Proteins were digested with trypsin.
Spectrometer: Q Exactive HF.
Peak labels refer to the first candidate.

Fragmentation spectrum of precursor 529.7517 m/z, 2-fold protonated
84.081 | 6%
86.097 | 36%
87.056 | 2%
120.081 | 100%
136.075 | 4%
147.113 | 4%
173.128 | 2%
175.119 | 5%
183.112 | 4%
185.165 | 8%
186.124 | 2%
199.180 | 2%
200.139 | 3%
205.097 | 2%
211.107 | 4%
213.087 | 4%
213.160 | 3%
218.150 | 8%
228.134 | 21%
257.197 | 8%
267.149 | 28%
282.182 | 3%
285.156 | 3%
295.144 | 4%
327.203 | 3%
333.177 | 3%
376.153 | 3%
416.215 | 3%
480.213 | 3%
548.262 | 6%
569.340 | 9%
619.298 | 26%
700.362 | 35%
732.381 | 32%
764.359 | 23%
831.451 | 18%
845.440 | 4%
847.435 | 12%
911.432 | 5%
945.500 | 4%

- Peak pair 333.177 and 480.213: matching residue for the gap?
  Here the gap is 147.036, a match for methionine (M) with oxidation with its residue mass of 147.035.

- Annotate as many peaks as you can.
  147.113  y_1 +K
218.150  y_2 +A
333.177  y_3 +D
480.213  y_4 +M(+15.99)
764.359  y_7 +GNL
911.432  y_8 +F
295.144  b_2 +FF
200.139  y_2-H2O
416.215  y_4-CH4SO
700.362  y_7-CH4SO
847.435  y_8-CH4SO
267.149  a_2
205.097  FG internal
285.156  GNL internal
376.153  LM(+15.99)D internal
84.081  immonium K-NH3
86.097  immonium L/I
87.056  immonium N
120.081  immonium F

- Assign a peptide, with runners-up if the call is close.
  * FFGNLM(+15.99)DAK - high, 99%
Looks chimeric with: LNVLANVC(+57.02)R (2+), giving y_1 175.119, b_2 228.134, b_3 327.203, y_4 548.262, y_5 619.298, y_6 732.381, y_7 831.451